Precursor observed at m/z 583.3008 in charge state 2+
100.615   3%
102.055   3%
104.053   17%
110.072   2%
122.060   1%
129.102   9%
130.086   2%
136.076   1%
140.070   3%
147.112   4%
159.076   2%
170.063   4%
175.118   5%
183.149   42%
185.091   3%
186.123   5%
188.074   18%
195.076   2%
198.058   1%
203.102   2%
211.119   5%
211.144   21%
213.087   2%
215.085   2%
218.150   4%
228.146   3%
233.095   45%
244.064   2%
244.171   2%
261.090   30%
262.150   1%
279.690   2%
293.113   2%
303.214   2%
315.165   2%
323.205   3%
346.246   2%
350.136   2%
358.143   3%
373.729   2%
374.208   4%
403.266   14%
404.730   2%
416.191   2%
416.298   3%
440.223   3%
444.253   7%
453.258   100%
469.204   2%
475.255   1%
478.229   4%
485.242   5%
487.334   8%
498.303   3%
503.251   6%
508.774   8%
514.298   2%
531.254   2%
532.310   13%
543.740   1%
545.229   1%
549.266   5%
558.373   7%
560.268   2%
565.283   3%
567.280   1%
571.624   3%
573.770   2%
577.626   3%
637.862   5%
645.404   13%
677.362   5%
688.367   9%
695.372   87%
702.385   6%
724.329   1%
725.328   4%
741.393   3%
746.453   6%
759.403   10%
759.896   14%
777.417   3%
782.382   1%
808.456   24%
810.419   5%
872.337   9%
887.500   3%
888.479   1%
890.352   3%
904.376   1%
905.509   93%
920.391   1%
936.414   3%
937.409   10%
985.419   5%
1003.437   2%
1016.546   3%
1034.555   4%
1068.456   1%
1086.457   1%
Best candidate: MEPIYEGKAK
How sure: high, 99%
Mods: none | Theoretical neutral mass: 1164.5849 Da | Share of listed intensity explained: 71% | Bonds covered: 9 of 9 | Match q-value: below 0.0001 | Protein: Phosphoribosylaminoimidazole-succinocarboxamide synthase (purC, B2UP00) | Species: Akkermansia muciniphila | Precursor neutral mass: 1164.587 Da | Residues whose order the peaks leave open: none
Ions assigned: imm(E) = 102.055 | imm(M) = 104.053 | y1-H2O = 129.102 | y1-NH3 = 130.086 | imm(Y) = 136.076 | y1 = 147.112 | int. PI-CO = 183.149 | int. GK = 186.123 | int. PI = 211.144 | y2 = 218.150 | a2 = 233.095 | b2 = 261.090 | int. YE = 293.113 | int. EGK = 315.165 | y3 = 346.246 | int. YEG = 350.136 | b3 = 358.143 | int. PIY = 374.208 | y4 = 403.266 | y7 2+ = 404.730 | y8-H2O 2+ = 444.253 | y8 2+ = 453.258 | int. YEGK = 478.229 | int. EPIY = 503.251 | y9-H2O 2+ = 508.774 | y5-H2O = 514.298 | y5 = 532.310 | int. PIYEG = 560.268 | y6-H2O = 677.362 | int. PIYEGK = 688.367 | y6 = 695.372 | y7 = 808.456 | y8-H2O = 887.500 | y8-NH3 = 888.479 | y8 = 905.509 | y9-H2O = 1016.546 | y9 = 1034.555

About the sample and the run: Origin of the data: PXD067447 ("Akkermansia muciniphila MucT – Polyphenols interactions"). Source species: Akkermansia muciniphila ATCC BAA-835. The sample: strain: MucT (ATCC BAA-835); material: cells; medium: basal medium; treatment: vehicle control; time: 12 h. Peptides were generated by digestion with trypsin. Instrument = Orbitrap Exploris 480; fragmentation = HCD.